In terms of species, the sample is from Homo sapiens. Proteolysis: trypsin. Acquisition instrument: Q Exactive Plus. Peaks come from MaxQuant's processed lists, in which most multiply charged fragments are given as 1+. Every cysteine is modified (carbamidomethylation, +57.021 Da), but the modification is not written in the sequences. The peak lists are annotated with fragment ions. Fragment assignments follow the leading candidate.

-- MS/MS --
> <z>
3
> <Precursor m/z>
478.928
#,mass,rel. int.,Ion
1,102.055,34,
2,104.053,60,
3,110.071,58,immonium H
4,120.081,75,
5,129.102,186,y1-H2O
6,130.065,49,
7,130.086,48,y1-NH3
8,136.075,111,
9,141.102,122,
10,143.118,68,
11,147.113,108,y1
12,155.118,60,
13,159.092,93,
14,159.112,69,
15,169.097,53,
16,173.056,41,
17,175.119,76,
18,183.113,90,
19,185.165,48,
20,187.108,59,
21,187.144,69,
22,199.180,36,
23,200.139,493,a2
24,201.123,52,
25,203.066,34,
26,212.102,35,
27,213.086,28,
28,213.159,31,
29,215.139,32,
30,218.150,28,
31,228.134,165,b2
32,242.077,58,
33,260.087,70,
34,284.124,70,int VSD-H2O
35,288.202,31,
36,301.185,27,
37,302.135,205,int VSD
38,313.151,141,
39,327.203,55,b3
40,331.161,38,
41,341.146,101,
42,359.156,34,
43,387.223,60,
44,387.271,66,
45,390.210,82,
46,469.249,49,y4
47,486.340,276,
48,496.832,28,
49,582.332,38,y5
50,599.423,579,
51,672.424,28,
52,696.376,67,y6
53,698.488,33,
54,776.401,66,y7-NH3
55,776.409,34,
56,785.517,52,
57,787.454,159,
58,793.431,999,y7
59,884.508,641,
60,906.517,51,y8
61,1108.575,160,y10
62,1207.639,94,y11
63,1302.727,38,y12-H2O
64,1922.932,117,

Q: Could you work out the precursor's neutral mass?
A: Computed: 1433.762 Da. Method: (m/z − 1.00728) × 3.

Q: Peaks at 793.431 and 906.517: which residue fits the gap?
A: The separation is 113.086, consistent with leucine or isoleucine (L/I) at residue mass 113.084.

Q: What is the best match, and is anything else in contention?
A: NLVSDIPNLANHK
Match confidence: 99%

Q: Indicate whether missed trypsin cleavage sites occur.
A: No.

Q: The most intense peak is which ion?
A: The ion y7 accounts for m/z 793.431: the last 7 residues (PNLANHK), charge 1+.

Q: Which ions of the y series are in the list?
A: y1, y4, y5, y6, y7, y8, y10 and y11.

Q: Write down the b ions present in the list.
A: b2 and b3.